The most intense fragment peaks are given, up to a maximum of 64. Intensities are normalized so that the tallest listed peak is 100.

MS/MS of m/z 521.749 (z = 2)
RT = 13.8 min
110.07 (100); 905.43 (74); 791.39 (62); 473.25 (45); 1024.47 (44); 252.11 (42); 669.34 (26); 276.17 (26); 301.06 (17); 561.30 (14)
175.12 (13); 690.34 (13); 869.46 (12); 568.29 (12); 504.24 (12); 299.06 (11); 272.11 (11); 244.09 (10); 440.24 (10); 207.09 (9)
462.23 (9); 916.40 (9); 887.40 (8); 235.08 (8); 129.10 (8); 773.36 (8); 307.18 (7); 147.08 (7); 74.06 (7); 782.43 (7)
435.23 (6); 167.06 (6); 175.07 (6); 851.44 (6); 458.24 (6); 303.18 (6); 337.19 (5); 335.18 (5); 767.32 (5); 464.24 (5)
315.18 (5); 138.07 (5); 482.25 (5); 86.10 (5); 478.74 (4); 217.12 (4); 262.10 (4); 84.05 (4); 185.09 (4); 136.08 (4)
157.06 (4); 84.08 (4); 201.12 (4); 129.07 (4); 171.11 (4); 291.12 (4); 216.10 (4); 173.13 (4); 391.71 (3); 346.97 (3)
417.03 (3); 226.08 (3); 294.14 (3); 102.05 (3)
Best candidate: HNTEVGETR
Probability correct: 99%
Other candidates: none
Modifications: none | Share of listed intensity explained: 48% | Protein: HMG box transcription factor BBX (BBX, Q8WY36) | Position in protein: 876-884 | Observed mass: 1041.483 Da
Identified fragments:
y1 175.12
y2 276.17
y4 462.23
y5 561.30
y6 690.34
y7 791.39
y8 905.43
b2 252.11
b2-NH3 235.08
int(NT) 216.10
T immonium 74.06
E-H2O immonium 84.05
E immonium 102.05
H immonium 110.07

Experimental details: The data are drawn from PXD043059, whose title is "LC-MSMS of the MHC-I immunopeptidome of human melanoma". The sample analysed here came from Homo sapiens. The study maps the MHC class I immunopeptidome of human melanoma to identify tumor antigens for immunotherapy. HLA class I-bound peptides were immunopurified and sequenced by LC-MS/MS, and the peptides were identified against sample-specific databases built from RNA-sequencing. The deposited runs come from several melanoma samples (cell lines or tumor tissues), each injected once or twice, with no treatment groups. Sample conditions: extract: MHC class I immunoprecipitated peptides. Digestion enzyme: none used. The data come from orbitrap.